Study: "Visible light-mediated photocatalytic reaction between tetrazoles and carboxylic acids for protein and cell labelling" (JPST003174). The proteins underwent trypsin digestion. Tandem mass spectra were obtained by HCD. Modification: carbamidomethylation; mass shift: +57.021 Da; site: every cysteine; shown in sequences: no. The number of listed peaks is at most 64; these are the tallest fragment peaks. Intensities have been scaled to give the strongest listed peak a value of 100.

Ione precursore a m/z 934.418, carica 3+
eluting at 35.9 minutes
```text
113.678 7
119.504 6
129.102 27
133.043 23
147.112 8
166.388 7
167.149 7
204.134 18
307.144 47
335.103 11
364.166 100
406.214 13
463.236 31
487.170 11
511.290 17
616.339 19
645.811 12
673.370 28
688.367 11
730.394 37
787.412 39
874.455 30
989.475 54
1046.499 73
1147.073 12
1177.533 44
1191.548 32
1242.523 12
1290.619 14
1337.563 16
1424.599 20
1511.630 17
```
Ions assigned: no assignments
Leading candidate: no confident match
Neutral mass: 2800.232 Da